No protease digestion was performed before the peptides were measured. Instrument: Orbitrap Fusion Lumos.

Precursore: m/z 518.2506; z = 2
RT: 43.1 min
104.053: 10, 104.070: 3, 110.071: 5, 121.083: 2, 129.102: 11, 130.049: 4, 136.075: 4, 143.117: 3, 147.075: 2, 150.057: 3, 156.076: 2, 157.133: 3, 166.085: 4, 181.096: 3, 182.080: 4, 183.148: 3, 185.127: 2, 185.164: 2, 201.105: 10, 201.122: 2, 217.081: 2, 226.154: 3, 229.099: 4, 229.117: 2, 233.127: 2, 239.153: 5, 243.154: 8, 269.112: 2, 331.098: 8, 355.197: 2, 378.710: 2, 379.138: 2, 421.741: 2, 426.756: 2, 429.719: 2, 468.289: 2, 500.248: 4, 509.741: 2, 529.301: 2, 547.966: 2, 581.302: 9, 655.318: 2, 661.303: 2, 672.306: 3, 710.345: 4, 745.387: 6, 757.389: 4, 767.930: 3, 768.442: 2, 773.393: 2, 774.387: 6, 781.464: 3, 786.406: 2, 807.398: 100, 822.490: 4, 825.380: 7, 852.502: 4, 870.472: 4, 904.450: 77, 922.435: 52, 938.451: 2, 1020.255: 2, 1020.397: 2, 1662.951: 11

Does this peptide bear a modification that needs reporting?
No, none.

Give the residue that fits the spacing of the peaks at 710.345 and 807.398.
Gap of 97.053 observed, consistent with residue mass 97.053 for proline (P).

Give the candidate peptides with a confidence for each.
MPPEARTSF, 0.99

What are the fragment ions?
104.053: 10 immonium M, 104.070: 3 ?, 110.071: 5 ?, 121.083: 2 ?, 129.102: 11 ?, 130.049: 4 ?, 136.075: 4 ?, 143.117: 3 ?, 147.075: 2 ?, 150.057: 3 ?, 156.076: 2 ?, 157.133: 3 ?, 166.085: 4 y(1), 181.096: 3 ?, 182.080: 4 ?, 183.148: 3 ?, 185.127: 2 ?, 185.164: 2 ?, 201.105: 10 a(2), 201.122: 2 ?, 217.081: 2 ?, 226.154: 3 ?, 229.099: 4 b(2), 229.117: 2 ?, 233.127: 2 ?, 239.153: 5 ?, 243.154: 8 ?, 269.112: 2 ?, 331.098: 8 ?, 355.197: 2 ?, 378.710: 2 ?, 379.138: 2 ?, 421.741: 2 ?, 426.756: 2 ?, 429.719: 2 ?, 468.289: 2 ?, 500.248: 4 ?, 509.741: 2 ?, 529.301: 2 ?, 547.966: 2 ?, 581.302: 9 y(5), 655.318: 2 ?, 661.303: 2 ?, 672.306: 3 ?, 710.345: 4 y(6), 745.387: 6 ?, 757.389: 4 ?, 767.930: 3 ?, 768.442: 2 ?, 773.393: 2 ?, 774.387: 6 ?, 781.464: 3 ?, 786.406: 2 ?, 807.398: 100 y(7), 822.490: 4 ?, 825.380: 7 ?, 852.502: 4 ?, 870.472: 4 ?, 904.450: 77 y(8), 922.435: 52 ?, 938.451: 2 ?, 1020.255: 2 ?, 1020.397: 2 ?, 1662.951: 11 ?

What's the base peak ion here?
The signal at m/z 807.398 corresponds to y(7), namely the last 7 residues (PEARTSF), charge 1+.

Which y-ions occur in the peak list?
y1, y5, y6, y7 and y8.

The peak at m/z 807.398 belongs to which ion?
What appears at m/z 807.398 is y(7), namely the last 7 residues (PEARTSF), charge 1+.